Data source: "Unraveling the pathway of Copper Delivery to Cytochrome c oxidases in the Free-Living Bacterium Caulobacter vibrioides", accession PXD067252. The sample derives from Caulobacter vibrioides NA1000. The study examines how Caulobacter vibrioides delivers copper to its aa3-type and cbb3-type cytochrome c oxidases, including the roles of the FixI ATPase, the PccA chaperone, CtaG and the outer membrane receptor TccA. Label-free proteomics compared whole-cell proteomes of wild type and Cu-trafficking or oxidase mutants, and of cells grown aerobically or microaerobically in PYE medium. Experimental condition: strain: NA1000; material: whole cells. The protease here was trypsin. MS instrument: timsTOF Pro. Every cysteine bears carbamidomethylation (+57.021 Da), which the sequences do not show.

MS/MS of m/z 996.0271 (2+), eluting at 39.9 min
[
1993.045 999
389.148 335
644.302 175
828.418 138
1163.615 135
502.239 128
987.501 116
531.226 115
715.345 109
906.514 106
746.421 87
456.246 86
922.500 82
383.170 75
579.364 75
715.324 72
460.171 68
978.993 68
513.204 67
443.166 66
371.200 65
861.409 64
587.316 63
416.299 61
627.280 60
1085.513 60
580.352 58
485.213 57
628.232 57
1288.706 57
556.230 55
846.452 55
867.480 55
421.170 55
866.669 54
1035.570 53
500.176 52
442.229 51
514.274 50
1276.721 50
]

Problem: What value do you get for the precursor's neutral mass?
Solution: First m/z − 1.00728, then × 2: 1990.040 Da.

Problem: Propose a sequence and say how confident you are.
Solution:
1) MQEIAAAIQEGAQAYLKR [99%]

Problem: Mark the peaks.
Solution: 389.148 = b3, 644.302 = b6, 828.418 = b8, 1163.615 = y10, 502.239 = b4, 987.501 = p-17^2, 715.345 = b7, 906.514 = y8, 579.364 = y4, 416.299 = y3, 627.280 = b6-17, 1085.513 = b10, 485.213 = b4-17, 1035.570 = y9, 442.229 = int(QEIA), 1276.721 = y11

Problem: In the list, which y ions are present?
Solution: y3, y4, y8, y9, y10 and y11.

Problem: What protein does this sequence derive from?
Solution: K(+)-insensitive pyrophosphate-energized proton pump (hppA, Q9A8J0), residues 36 to 53.

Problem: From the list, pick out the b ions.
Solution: b3, b4, b6, b7, b8 and b10.